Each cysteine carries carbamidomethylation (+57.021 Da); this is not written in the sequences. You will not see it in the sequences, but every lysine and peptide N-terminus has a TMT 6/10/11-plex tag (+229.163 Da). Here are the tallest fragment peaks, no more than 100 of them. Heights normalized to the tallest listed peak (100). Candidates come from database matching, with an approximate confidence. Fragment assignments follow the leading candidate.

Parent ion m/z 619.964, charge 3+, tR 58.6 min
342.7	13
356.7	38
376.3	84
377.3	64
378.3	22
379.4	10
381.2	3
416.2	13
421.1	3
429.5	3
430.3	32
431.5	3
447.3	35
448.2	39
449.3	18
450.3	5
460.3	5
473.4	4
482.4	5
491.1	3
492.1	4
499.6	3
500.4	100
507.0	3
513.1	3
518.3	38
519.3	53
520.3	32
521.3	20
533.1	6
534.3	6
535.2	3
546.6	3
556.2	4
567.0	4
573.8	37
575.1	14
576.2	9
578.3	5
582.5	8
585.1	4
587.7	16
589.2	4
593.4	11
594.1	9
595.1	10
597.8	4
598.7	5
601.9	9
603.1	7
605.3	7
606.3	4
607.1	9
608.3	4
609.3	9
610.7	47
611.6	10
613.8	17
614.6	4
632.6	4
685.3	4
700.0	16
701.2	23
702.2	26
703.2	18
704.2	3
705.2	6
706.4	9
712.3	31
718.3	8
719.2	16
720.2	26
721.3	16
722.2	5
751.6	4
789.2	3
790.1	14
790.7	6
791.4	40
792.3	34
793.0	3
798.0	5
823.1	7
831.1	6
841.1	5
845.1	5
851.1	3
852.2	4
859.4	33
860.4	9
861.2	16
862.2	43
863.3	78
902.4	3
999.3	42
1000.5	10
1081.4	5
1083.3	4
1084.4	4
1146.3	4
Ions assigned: 513.1 -> y4 | 685.3 -> y6 | 902.4 -> y8 | 999.3 -> y9 | 500.4 -> y9++ | 1146.3 -> y10 | 573.8 -> y10++ | 700.0 -> y12++ | 460.3 -> b2 | 575.1 -> b3 | 712.3 -> b4 | 356.7 -> b4++ | 859.4 -> b5 | 430.3 -> b5++ | 587.7 -> b8++ | 860.4 -> b5 isotope | 1000.5 -> y9 isotope
Peptide call: TEDHFPGCGDRPQL 95%
Chemical formula: C76[13C]4H121N22[15N]O26S
Monoisotopic mass: 1856.8678 Da
Intensity explained: 26%
From protein: Biogenesis of lysosome-related organelles complex 1 subunit 4 (Bloc1s4, Q8VED2)
Taxon: Mus musculus
Measured neutral mass: 1856.870 Da

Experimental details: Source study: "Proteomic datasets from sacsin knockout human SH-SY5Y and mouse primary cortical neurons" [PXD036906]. The sample was obtained from Mus musculus. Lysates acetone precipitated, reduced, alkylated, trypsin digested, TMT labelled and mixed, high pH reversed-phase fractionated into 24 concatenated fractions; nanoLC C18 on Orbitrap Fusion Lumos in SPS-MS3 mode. The protein sample was treated with trypsin for digestion. Fragmentation by CID. Fragment masses are of low resolution, good to about 0.5 m/z.